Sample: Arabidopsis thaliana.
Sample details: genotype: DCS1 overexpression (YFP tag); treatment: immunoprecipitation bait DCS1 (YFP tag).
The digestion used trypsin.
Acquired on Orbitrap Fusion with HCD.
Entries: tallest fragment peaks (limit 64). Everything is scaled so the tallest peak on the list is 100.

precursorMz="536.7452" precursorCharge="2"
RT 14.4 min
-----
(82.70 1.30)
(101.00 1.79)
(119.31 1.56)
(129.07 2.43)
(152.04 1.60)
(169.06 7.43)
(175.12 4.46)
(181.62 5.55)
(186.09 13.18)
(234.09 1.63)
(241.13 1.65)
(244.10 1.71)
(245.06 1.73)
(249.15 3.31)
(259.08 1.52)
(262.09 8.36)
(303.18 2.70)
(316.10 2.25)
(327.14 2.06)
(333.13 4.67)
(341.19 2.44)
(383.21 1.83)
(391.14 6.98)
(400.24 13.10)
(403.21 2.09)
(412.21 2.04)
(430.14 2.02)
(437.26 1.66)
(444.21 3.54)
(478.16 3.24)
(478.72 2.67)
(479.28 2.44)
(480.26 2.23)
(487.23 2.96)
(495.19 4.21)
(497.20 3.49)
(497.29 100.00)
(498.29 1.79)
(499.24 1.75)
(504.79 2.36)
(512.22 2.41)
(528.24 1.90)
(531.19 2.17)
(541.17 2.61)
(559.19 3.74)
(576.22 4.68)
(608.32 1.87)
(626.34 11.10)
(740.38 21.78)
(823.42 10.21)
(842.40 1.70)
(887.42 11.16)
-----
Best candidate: GQM[+15.9949]NEPPGAR
Match confidence: 99%
Next best: none
Intensity explained: 81%; Neutral mass: 1071.476 Da; Cleavage: one end was not made by the enzyme; Order not shown by the fragments: G1-Q2, G8-A9
Peak annotations: int(GA) 129.07, b_2-NH3+ 169.06, y_1+ 175.12, b_2+ 186.09, int(NE) 244.10, y_5++ 249.15, int(M[+15.9949]N) 262.09, y_3+ 303.18, b_3-NH3+ 316.10, b_3+ 333.13, y_4-NH3+ 383.21, int(M[+15.9949]NE) 391.14, y_4+ 400.24, b_4-NH3+ 430.14, y_8++ 444.21, y_5-NH3+ 480.26, y_5+ 497.29, y_9-H2O++ 499.24, b_5-CH4SO+ 512.22, prec-NH3++ 528.24, b_5-NH3+ 559.19, b_5+ 576.22, y_6-H2O+ 608.32, y_6+ 626.34, y_7+ 740.38, y_8-CH4SO+ 823.42, y_8+ 887.42